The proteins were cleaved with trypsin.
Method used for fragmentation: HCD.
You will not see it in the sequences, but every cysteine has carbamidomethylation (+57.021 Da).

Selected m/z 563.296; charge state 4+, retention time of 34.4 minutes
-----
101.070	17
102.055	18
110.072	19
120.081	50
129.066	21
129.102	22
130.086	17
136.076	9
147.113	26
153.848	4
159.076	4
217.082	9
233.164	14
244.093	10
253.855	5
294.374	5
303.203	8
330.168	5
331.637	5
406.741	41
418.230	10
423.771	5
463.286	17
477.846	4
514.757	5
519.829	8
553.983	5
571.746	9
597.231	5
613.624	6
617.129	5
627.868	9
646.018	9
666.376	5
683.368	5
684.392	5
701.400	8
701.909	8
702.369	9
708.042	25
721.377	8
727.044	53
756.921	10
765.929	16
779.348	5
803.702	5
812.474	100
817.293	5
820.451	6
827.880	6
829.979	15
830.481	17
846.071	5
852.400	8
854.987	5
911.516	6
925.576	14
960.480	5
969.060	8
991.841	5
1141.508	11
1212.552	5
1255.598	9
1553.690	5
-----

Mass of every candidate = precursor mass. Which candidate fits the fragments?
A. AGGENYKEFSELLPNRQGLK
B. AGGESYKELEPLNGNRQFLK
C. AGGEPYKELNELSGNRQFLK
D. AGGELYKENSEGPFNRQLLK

Answer: A, AGGENYKEFSELLPNRQGLK. Matched b and y ions per candidate: 13 for A, 5 for B, 5 for C and 5 for D.

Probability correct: 99%
What each peak is: 101.070 is a2 | 102.055 is imm. E | 120.081 is imm. F | 129.066 is b2 | 129.102 is y1-H2O | 130.086 is y1-NH3 | 136.076 is imm. Y | 147.113 is y1 | 217.082 is SE internal | 244.093 is EN internal | 330.168 is SEL internal | 406.741 is y7^2 | 463.286 is y8^2 | 519.829 is y9^2 | 627.868 is y11^2 | 646.018 is y16^3 | 666.376 is PNRQGL internal | 701.400 is y12^2 | 708.042 is y18^3 | 727.044 is y19^3 | 756.921 is y13-H2O^2 | 765.929 is y13^2 | 812.474 is y7 | 829.979 is y14^2 | 830.481 is y14^2 isotope | 911.516 is y15^2 | 925.576 is y8